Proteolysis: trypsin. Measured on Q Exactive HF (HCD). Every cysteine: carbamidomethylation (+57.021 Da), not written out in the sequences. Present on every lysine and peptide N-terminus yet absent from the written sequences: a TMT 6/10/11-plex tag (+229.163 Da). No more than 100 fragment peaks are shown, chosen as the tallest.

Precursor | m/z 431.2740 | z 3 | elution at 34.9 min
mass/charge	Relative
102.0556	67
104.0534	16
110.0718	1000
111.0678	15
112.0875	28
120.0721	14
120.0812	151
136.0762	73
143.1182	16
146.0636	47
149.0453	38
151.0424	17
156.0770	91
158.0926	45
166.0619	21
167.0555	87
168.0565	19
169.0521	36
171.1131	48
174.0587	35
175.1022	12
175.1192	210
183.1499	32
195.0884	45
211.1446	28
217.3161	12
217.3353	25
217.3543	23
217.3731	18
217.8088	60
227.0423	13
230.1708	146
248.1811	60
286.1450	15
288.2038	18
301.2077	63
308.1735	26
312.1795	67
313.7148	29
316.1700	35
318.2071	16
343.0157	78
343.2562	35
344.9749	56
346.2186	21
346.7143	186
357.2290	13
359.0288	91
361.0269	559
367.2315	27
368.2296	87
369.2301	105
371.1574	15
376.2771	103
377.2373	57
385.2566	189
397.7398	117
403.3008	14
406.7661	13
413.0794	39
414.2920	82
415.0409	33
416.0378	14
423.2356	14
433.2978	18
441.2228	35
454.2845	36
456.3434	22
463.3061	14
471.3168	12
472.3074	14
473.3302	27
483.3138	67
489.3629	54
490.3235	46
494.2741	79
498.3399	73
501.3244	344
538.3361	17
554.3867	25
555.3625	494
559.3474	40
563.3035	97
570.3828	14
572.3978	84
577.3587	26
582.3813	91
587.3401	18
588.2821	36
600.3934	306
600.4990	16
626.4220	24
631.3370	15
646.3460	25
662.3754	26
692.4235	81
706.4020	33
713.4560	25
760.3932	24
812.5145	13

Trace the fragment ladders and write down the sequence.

The precursor sits at m/z 431.2740 with charge 3+, so the neutral mass is 1290.800 Da.

y ions in order from the C-terminus, measured from water plus a proton (19.018):
y1 175.1192: +156.1014 = R
y2 288.2038: +113.0846 = L/I
y3 385.2566: +97.0528 = P
y4 498.3399: +113.0833 = L/I
y5 555.3625: +57.0226 = G
y6 692.4235: +137.0610 = H
Between the last y ion and the whole peptide (MH+): 599.38 = a gap (residues unknown)

b series | from N-terminus | start H+ (1.007):
b1 301.2077: +300.2004 = A with the terminal +229.16
b2 414.2920: +113.0843 = L/I
b3 501.3244: +87.0324 = S
b4 600.3934: +99.0690 = V

The peptide that matches is ALSVHGLPIR, with a calculated mass of 1290.797 Da. Telling L from I takes more than these masses.

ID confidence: almost certain, 99%
Labelled peaks: imm H 110.0718, y5+ 555.3625, b3+ 501.3244, b4+ 600.3934, y1+ 175.1192, y3+ 385.2566, y6++ 346.7143, cleaved tag 230.1708, b6++ 397.7398, b5++ 369.2301, b4-H2O+ 582.3813, y3-NH3+ 368.2296, a4+ 572.3978, b2+ 414.2920, y6+ 692.4235, y4+ 498.3399, b3-H2O+ 483.3138, b1+ 301.2077, internal-GL 171.1131, y1-NH3+ 158.0926, internal-HG 195.0884, b9++ 559.3474, b7++ 454.2845, internal-LP-CO 183.1499, imm R-NH3 112.0875, internal-LP 211.1446, a3+ 473.3302, internal-HGL 308.1735, y2+ 288.2038, y5-NH3+ 538.3361, internal-GL-CO 143.1182